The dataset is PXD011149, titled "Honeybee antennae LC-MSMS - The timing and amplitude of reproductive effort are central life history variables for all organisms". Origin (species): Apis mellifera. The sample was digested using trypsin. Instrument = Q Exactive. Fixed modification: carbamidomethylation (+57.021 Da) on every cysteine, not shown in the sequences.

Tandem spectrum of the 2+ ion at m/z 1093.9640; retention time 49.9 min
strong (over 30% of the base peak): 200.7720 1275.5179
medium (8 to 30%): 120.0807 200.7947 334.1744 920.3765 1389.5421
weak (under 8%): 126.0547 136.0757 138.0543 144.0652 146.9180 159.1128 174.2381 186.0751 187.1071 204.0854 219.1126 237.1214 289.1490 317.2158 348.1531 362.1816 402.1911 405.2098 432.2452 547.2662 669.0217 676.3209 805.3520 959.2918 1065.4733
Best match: SVFAETYNPEEDEEDDGLK, very strong
Elemental formula: C93H135N21O40; Precursor mass error: -1.9 ppm; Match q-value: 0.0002; Neutral mass: 2185.913 Da
Annotation:
1275.5179 y11
1389.5421 y12
120.0807 Imm-F
334.1744 b3
920.3765 y8
219.1126 FA internal
676.3209 y6
187.1071 b2
348.1531 FAE internal
805.3520 y7
159.1128 a2
405.2098 b4
317.2158 y3
432.2452 y4
547.2662 y5
136.0757 Imm-Y